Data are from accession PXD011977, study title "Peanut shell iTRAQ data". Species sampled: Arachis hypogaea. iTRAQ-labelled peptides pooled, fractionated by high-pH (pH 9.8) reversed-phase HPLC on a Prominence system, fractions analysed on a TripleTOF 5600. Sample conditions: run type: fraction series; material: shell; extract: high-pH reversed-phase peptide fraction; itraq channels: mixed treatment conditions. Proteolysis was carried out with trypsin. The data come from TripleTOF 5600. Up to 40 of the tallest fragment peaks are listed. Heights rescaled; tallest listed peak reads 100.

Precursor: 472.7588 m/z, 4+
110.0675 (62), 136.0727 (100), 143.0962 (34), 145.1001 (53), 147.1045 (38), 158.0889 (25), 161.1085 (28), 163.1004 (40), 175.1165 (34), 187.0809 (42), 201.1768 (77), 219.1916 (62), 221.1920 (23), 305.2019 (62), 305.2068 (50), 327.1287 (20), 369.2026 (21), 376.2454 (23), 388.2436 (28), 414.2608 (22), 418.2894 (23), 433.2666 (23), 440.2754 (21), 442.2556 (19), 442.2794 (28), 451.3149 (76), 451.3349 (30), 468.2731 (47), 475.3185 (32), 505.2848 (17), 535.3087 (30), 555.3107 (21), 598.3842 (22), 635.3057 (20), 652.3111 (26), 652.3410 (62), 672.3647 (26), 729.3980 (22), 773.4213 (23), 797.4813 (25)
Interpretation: (+304.21)-HLLEPDNLPWHGR
Conf.: 90%
Modifications: an iTRAQ 8-plex tag on the N-terminus | Chemical formula: C79[13C]7H130N25[15N]O22 | Calculated mass: 1887.0058 Da | Mass error: +0.1 ppm | Intensity explained: 14% | Bond coverage: 6 of 12 | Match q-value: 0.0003
Peak annotations:
175.12  y1
369.20  y3
442.28  b1
505.28  b6++
635.31  y5-NH3
652.34  y5
797.48  b4